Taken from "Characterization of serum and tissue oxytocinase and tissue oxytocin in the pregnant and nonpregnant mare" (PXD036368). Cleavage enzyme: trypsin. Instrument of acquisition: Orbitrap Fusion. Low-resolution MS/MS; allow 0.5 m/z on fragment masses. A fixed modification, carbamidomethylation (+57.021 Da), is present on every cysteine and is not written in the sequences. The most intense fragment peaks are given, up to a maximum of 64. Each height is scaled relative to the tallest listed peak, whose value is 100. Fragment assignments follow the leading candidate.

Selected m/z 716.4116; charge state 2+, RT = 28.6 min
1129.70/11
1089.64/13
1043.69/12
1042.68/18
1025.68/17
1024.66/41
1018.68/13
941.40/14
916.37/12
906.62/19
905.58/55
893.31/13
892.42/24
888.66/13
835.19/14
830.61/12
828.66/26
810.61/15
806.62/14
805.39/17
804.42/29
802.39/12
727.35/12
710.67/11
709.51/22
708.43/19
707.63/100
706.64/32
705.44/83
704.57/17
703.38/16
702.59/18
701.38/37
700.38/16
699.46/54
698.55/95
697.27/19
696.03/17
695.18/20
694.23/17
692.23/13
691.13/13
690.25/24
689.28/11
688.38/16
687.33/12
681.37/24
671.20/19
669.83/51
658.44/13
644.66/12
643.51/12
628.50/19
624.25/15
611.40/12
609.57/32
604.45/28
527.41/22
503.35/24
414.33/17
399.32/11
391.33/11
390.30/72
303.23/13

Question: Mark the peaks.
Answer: 303.23 (y2 +QR); 390.30 (y3 +S); 503.35 (y4 +L); 604.45 (y5 +T); 705.44 (y6 +T); 804.42 (y7 +V); 905.58 (y8 +T); 1018.68 (y9 +I); 1089.64 (y10 +A); 609.57 (y11++ +Q); 414.33 (b4); 527.41 (b5 +I); 628.50 (b6 +T); 828.66 (b8 +VT); 1042.68 (b10 +TL); 1129.70 (b11 +S); 611.40 (b6-NH3); 709.51 (b7-H2O); 810.61 (b8-H2O); 1024.66 (b10-H2O); 707.63 (p-H2O++); 391.33 (y3 isotope); 706.64 (y6 isotope); 710.67 (b7-H2O isotope); 805.39 (y7 isotope); 906.62 (y8 isotope); 1043.69 (b10 isotope)

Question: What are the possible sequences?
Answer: TLQAITVTTLSQR
Probability correct: 99%

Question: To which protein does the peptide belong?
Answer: Alpha-fetoprotein (AFP, P49066), residues 234 to 246.

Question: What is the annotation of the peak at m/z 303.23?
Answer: m/z 303.23 is assigned as y2, that is, the last 2 residues (QR), charge 1+.